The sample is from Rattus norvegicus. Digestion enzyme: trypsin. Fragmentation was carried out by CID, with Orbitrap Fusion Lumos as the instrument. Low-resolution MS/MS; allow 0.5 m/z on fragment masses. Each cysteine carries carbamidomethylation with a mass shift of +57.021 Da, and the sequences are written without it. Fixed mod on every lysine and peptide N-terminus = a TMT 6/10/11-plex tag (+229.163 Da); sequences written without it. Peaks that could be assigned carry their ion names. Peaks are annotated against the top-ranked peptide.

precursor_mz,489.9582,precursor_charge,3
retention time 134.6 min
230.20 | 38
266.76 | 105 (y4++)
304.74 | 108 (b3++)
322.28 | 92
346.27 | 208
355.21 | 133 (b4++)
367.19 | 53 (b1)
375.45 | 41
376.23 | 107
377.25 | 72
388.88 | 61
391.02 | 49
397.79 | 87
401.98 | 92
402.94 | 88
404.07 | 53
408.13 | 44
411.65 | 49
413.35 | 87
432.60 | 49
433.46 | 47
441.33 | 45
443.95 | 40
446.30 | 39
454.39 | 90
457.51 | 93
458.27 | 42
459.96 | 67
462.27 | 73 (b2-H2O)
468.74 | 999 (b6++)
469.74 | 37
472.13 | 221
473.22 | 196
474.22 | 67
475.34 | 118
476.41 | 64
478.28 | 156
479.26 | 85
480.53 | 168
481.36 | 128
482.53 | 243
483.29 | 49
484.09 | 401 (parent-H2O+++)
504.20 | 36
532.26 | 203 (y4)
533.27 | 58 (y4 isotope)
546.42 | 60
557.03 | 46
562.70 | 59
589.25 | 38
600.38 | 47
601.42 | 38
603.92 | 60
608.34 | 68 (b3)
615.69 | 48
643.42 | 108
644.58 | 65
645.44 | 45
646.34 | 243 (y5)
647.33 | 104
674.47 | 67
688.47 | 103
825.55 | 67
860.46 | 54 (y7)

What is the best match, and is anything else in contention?
HLQTLNPFLR - firm

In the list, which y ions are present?
y4, y5 and y7.

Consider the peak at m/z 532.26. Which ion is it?
At m/z 532.26: y4, corresponding to the last 4 residues (PFLR), charge 1+.

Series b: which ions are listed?
b1, b3, b4 and b6.

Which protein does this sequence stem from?
Vacuolar protein sorting-associated protein 35 (Vps35, A0A8I6AI89), residues 275 to 284.